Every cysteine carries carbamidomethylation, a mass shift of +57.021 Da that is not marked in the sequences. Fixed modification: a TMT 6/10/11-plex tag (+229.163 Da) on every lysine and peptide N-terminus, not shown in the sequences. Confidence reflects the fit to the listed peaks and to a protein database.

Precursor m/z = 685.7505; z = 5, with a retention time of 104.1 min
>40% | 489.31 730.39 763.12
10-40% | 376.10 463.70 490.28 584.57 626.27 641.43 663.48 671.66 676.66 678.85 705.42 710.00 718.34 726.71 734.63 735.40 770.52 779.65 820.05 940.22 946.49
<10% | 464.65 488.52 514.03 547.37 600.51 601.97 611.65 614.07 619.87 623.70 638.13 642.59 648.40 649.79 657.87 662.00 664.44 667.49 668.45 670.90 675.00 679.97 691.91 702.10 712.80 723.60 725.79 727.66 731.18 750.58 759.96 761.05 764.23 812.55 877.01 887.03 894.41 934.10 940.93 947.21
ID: HFADLLPGFLQAVNDSCYQNDDSVLK
Estimated confidence: secure
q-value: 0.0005; Organism: Mus musculus; Neutral mass: 3423.716 Da; Residues whose order the peaks leave open: H1-L6, P7-V13, S16-V24
Identified fragments: y1 +K 376.10 | y2 +L 489.31 | y11++ 779.65 | b6++ 463.70 | b13++ 820.05 | b14++ +N 877.01 | y2 isotope 490.28

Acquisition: organism=Mus musculus. Digestion protease: trypsin. How were the ions fragmented? By CID. Fragments were measured at unit resolution, so match them within 0.5 m/z.